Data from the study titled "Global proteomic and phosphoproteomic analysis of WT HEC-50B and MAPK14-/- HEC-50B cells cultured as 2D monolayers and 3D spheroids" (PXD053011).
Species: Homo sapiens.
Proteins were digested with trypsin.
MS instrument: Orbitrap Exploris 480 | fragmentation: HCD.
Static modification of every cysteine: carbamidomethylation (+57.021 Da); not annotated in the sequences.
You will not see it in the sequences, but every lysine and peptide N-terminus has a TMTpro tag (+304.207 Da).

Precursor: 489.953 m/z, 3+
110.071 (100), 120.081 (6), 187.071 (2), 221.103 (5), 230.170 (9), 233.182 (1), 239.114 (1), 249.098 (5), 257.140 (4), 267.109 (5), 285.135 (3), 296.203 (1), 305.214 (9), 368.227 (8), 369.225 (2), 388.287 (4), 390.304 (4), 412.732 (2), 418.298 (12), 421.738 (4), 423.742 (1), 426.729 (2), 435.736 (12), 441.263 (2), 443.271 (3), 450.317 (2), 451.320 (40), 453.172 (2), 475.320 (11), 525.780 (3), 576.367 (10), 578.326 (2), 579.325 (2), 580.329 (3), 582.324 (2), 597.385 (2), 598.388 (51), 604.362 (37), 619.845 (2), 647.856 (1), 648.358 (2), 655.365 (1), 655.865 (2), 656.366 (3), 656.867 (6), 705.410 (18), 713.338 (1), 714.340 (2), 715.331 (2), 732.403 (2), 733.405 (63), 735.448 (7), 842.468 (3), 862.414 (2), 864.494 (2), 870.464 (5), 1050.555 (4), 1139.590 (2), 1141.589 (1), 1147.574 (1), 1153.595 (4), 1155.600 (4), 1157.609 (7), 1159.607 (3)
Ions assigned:
110.071,Imm-H
120.081,Imm-F
187.071,int GE
239.114,int EH-CO
249.098,int EH-H2O
257.140,int HF-CO
267.109,int EH
285.135,int HF
305.214,intact tag
368.227,y3^2
390.304,a1
418.298,b1
423.742,y4-H2O^2
426.729,b5-H2O^2
435.736,b5^2
451.320,y1
453.172,int GEEH
475.320,b2
525.780,y6^2
576.367,a3
598.388,y2
604.362,b3
705.410,a4
733.405,b4
735.448,y3
842.468,a5
864.494,y4
870.464,b5
1050.555,y6
Peptide matches:
* LGEEHFK (confidence 99%)
Monoisotopic mass: 1466.8379 Da | Intensity explained: 82% | Bond coverage: 6 of 6 | Taxon: Bos taurus | Peptide ends: one end was not made by the enzyme | Order taken from the database: none